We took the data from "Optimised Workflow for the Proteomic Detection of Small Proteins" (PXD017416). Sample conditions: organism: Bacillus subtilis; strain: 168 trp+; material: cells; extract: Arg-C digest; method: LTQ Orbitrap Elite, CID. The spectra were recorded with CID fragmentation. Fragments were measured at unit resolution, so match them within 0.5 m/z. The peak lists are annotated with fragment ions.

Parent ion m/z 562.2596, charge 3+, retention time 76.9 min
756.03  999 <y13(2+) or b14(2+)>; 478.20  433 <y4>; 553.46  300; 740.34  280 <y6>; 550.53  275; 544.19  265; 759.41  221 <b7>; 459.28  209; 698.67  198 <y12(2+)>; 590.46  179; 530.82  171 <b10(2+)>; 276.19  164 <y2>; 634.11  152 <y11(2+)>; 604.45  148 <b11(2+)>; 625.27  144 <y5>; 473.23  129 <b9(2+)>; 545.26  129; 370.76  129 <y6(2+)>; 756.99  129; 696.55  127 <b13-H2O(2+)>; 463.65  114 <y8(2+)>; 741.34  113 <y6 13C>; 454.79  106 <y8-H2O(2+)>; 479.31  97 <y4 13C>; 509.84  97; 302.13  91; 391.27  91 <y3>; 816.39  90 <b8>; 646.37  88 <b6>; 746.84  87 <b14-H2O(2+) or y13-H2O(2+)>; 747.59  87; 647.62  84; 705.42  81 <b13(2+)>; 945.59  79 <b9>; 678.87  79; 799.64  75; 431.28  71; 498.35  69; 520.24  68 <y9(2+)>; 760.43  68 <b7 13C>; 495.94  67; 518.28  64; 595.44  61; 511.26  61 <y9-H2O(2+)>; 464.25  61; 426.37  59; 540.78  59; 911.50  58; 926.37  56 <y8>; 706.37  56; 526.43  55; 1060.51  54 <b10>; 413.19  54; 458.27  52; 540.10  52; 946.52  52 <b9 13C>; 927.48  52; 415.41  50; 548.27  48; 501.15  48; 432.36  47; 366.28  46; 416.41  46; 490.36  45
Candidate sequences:
1) SSDEKVLGEDFSDTR, 99%
Mods: none
Calculated mass: 1683.7588 Da
Mass error: -1.1 ppm
Matched intensity: 59%
Bonds covered: 10 of 14
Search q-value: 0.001
Neutral mass: 1683.757 Da
Cleavage: one end was not made by the enzyme
Residues whose order the peaks leave open: S1-D3, K5-V6, T14-R15